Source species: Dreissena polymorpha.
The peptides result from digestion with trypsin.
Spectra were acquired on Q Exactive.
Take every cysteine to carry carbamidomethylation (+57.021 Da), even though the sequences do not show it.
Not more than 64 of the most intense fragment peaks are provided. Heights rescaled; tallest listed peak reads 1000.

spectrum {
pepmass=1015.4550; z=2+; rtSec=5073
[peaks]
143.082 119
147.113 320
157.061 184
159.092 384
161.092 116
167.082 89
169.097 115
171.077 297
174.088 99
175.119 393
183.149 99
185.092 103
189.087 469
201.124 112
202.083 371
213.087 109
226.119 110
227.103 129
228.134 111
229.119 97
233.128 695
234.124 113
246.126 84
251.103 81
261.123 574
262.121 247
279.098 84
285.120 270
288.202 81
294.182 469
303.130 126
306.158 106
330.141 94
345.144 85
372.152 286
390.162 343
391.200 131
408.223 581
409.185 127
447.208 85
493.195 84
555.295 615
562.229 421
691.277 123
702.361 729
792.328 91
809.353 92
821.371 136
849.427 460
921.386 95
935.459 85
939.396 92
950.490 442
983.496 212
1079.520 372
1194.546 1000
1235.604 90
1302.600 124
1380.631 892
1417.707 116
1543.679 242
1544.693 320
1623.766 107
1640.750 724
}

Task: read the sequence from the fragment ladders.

The precursor, m/z 1015.4550 with charge state 2+, has neutral mass 2028.895 Da.

y series | from C-terminus | start H2O + H+ (19.018):
y1 147.113: +128.095 = K
y2 294.182: +147.069 = F
y3 408.223: +114.041 = N
y4 555.295: +147.072 = F
y5 702.361: +147.066 = F
y6 849.427: +147.066 = F
y8 1079.520: +230.093 = maybe E + T, or M + V; order not shown
y9 1194.546: +115.026 = D
y10 1380.631: +186.085 = W
y11 1543.679: +163.048 = Y
y12 1640.750: +97.071 = P
Remainder from the last y ion to MH+: 389.15 = a gap, not read here

We read the b series from the N-terminus, starting from a proton (1.007):
b2 189.087: +188.080 = maybe G + M, or S + T; order not shown
b3 303.130: +114.043 = N
b4 390.162: +87.032 = S

Result: [gap 188.080]NSPYWD[gap 230.093]FFFNFK, incomplete where a mass is shown.

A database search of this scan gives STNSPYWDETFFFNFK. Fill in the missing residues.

ST accounts for the 188.080 gap (calc. 188.080).
ET accounts for the 230.093 gap (calc. 230.090).
Calculated mass 2028.889 Da; observed 2028.895 Da.

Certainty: confident, 99%
Labelled peaks:
- 1194.55: y9
- 1380.63: y10
- 702.36: y5
- 1640.75: y12
- 233.13: int(PY-CO)
- 555.30: y4
- 408.22: y3
- 261.12: int(PY)
- 189.09: b2
- 294.18: y2
- 849.43: y6
- 562.23: int(PYWD)
- 159.09: imm. W
- 1079.52: y8
- 202.08: int(NS)
- 390.16: b4
- 147.11: y1
- 1544.69: y11 isotope
- 171.08: b2-H2O
- 372.15: b4-H2O
- 285.12: b3-H2O
- 262.12: int(FN)
- 1543.68: y11
- 391.20: y3-NH3
- 409.19: int(FFN)
- 303.13: b3
- 161.09: a2
- 234.12: int(FN-CO)
- 185.09: int(SP)
- 174.09: int(NS-CO)
- 167.08: int(SP-H2O)
- 493.20: int(DETF)